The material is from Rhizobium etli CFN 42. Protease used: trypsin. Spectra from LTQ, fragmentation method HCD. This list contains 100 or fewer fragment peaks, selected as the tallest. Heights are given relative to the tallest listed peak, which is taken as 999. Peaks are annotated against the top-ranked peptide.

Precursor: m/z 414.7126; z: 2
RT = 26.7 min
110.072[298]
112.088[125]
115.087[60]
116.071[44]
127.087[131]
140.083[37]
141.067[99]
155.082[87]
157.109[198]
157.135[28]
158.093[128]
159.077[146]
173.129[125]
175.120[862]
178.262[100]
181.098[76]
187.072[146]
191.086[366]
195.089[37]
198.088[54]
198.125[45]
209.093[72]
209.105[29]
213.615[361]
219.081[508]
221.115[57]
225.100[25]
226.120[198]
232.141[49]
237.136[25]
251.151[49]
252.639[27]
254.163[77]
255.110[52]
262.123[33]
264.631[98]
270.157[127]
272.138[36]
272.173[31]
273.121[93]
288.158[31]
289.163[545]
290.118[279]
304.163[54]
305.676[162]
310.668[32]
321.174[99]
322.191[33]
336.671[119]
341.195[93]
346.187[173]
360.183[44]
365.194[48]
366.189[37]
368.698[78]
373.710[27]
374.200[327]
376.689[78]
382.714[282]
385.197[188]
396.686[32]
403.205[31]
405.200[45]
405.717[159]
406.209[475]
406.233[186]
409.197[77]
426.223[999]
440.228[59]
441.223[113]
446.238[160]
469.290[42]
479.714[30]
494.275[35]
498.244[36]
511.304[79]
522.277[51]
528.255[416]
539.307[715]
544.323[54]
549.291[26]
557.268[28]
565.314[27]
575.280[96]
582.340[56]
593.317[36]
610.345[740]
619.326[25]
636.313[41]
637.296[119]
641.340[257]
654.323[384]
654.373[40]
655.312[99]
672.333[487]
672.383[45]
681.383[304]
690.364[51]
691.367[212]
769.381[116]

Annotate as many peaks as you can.
110.072 imm. H; 112.088 imm. R-NH3; 155.082 b2-CH4SO; 157.109 y1-H2O; 158.093 y1-NH3; 175.120 y1; 191.086 a2; 195.089 internal-HG; 213.615 y4(2+); 219.081 b2; 226.120 b3-CH4SO; 232.141 y2; 251.151 internal-LH; 262.123 a3; 270.157 y5(2+); 272.138 y3-NH3; 289.163 y3; 290.118 b3; 305.676 y6(2+); 322.191 internal-ALH; 341.195 y7(2+); 365.194 internal-LHGG; 382.714 prec-CH4SO(2+); 403.205 b4; 409.197 y4-NH3; 426.223 y4; 522.277 y5-NH3; 539.307 y5; 593.317 y6-NH3; 610.345 y6; 681.383 y7

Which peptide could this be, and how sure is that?
M[+15.9949]AALHGGR
Reliability: 99%
Alternative assignments: none
Further peaks fit a co-eluting peptide: RPEGVDR (2+), giving 254.163 b2; 440.228 b4; 446.238 y4; 575.280 y5; 654.323 b6; 672.333 y6